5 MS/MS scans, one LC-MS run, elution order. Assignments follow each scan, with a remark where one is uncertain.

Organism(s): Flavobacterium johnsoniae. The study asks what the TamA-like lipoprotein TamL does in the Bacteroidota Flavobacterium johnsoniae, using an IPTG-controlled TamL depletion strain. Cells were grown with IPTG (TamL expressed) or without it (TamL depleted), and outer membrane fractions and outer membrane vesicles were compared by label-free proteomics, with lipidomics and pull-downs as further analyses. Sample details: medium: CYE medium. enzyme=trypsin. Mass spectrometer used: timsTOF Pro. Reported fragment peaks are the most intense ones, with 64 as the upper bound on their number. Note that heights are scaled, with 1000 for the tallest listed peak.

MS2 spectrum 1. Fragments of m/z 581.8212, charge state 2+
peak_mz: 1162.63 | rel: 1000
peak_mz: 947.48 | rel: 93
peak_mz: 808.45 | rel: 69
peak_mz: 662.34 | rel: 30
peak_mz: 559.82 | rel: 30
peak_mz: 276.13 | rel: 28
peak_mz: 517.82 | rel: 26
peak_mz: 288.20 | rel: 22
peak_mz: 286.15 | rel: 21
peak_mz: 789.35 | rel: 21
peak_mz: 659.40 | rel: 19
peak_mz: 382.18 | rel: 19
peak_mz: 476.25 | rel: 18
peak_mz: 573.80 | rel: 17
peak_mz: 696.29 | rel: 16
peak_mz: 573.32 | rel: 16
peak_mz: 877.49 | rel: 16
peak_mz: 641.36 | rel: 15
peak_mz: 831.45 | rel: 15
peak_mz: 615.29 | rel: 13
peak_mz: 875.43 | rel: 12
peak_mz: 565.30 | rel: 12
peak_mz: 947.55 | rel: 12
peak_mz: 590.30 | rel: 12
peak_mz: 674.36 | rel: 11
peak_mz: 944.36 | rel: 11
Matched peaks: 288.20 -> y2; 659.40 -> y6; 877.49 -> y8; 286.15 -> b2; 875.43 -> b8; 641.36 -> y6-H2O; 615.29 -> b5-NH3; 573.32 -> prec-NH3++; 1162.63 -> prec
Best candidate: ERAFQVSGIR [highly likely]
Formula: C50H83N17O15
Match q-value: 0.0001
Stretches of unproven order: E1-R2, A3-F4, Q5-G8, I9-R10

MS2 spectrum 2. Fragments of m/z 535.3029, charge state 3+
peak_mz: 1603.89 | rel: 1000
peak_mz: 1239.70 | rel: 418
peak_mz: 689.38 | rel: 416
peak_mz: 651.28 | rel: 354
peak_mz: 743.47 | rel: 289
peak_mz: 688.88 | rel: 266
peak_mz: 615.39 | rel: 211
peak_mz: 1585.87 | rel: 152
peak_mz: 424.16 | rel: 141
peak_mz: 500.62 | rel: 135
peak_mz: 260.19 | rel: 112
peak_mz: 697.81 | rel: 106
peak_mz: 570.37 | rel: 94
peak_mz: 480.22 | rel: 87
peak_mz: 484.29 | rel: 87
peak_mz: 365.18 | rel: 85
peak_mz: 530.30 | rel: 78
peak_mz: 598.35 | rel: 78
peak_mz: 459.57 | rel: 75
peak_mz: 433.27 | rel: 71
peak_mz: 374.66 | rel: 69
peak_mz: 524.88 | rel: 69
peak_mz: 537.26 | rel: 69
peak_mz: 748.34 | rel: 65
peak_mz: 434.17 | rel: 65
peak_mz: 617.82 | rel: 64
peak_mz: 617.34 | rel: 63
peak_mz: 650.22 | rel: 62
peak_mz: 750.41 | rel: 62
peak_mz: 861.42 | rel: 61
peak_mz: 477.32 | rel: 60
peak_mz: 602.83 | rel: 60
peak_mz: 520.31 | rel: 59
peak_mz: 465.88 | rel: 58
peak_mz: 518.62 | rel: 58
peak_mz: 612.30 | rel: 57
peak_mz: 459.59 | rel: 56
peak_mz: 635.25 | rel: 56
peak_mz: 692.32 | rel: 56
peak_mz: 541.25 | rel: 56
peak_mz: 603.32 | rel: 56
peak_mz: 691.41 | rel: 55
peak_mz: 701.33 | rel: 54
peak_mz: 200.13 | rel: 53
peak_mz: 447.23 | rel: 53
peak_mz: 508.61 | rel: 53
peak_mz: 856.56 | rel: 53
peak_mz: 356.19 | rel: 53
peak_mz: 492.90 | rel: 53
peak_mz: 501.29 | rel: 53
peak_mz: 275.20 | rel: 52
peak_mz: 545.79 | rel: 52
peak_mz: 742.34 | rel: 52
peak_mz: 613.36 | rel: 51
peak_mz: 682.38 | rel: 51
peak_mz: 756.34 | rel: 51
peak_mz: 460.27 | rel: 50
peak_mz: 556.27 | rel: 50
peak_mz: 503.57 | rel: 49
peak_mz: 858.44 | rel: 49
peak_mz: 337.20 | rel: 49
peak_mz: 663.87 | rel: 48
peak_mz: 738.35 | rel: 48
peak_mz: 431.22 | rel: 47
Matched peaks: 260.19 -> y2; 615.39 -> y5; 743.47 -> y6; 856.56 -> y7; 477.32 -> y8++; 1239.70 -> y11; 688.88 -> y12++; 459.59 -> y12+++; 480.22 -> b4; 651.28 -> b6; 748.34 -> b7; 861.42 -> b8; 431.22 -> b8++; 598.35 -> y5-NH3; 337.20 -> a3; 1603.89 -> prec; 424.16 -> internal HDGN; 484.29 -> internal IKNQ; 689.38 -> y12++ isotope
Best candidate: NLHDGNPIKNQLIK [almost certain]
Formula: C70H118N22O21
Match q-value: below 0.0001
Protein's organism: Flavobacterium johnsoniae
Stretches of unproven order: N1-L2, G5-N6, N10-L12, I13-K14

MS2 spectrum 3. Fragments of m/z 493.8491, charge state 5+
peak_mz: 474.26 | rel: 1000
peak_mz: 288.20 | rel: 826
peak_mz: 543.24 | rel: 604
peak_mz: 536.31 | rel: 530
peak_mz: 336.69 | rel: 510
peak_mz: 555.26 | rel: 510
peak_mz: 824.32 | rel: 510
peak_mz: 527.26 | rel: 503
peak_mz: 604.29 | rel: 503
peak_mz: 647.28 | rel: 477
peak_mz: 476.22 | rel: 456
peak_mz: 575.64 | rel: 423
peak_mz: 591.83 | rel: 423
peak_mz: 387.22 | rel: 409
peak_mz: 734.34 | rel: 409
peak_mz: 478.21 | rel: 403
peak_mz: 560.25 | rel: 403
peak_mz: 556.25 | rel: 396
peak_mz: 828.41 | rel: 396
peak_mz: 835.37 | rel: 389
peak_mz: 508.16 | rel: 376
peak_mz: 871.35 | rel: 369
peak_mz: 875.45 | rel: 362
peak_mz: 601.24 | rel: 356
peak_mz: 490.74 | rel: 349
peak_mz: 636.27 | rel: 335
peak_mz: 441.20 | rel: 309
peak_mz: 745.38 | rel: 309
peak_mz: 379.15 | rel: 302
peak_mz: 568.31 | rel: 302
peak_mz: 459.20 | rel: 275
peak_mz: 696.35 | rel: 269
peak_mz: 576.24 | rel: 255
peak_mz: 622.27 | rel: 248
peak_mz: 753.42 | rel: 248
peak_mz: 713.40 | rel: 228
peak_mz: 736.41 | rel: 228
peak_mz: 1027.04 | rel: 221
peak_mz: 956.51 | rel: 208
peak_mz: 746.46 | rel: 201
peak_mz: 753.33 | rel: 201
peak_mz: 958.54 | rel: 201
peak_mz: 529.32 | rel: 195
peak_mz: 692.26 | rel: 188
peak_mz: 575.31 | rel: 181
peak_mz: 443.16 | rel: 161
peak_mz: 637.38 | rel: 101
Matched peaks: 288.20 -> y2; 474.26 -> y4; 958.54 -> y8; 536.31 -> y9++; 476.22 -> b4; 753.33 -> b6; 713.40 -> y6-NH3; 828.41 -> y7-NH3; 591.83 -> y10-H2O++; 508.16 -> internal DYND; 527.26 -> internal IHFE
Best candidate: TMKDYNDIHFELIDQKGEIR [highly likely]
Formula: C108H169N29O35S
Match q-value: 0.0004
Stretches of unproven order: T1-D4, Y5-N6, D7-E11, I13-K16, G17-E18, I19-R20

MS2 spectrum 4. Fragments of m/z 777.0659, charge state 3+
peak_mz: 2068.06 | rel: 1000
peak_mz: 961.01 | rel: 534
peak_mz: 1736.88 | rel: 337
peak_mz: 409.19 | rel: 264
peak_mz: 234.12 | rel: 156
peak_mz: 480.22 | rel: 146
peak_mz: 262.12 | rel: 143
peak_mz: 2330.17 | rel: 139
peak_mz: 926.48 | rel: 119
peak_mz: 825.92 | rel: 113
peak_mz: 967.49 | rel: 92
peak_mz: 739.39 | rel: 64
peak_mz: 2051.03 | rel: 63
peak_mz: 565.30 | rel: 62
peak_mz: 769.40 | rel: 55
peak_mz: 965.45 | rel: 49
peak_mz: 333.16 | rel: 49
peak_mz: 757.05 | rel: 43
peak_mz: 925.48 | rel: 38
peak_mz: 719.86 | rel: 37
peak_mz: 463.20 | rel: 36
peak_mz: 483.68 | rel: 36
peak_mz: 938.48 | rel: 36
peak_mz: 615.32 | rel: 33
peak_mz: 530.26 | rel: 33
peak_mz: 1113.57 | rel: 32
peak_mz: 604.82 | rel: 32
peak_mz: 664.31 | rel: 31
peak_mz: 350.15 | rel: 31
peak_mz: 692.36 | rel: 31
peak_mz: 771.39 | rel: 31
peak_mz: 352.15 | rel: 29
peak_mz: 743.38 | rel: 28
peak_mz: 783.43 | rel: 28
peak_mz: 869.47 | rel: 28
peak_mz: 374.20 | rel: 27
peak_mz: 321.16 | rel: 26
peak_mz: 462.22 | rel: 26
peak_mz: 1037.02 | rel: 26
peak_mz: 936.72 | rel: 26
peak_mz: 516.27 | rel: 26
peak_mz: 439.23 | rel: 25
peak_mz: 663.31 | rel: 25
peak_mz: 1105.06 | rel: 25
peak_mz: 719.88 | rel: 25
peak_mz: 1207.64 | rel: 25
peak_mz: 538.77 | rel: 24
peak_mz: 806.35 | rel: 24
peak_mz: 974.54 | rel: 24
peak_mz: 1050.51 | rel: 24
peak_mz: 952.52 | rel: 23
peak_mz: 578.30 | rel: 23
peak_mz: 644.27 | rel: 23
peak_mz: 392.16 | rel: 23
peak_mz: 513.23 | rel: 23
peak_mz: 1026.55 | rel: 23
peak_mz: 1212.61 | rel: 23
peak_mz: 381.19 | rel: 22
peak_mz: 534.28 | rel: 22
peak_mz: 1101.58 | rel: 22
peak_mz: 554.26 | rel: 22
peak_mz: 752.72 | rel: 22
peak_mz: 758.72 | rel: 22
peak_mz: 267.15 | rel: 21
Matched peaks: 1207.64 -> y11; 1736.88 -> y16; 925.48 -> y17++; 961.01 -> y18++; 2068.06 -> y19; 262.12 -> b2; 409.19 -> b3; 480.22 -> b4; 538.77 -> y10-H2O++; 2051.03 -> y19-NH3; 392.16 -> b3-NH3; 462.22 -> b4-H2O; 463.20 -> b4-NH3; 234.12 -> a2; 381.19 -> a3; 771.39 -> prec-NH3+++
Best candidate: NFFALSNVQTIQSTSTASEKR [highly likely]
Formula: C100H161N29O35
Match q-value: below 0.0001
Protein's organism: Flavobacterium johnsoniae
Stretches of unproven order: N1-F2, S6-T10, I11-R21

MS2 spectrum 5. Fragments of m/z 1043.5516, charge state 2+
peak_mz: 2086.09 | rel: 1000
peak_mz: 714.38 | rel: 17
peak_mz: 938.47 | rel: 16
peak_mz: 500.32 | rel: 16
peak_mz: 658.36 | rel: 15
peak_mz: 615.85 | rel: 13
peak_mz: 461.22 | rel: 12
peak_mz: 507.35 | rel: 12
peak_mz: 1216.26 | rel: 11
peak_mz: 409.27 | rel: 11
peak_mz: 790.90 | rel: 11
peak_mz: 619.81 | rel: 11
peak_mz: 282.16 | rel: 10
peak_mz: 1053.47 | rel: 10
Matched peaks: 714.38 -> b6; 2086.09 -> prec
Best candidate: VISDLWYDKSIEMVLFK [about even]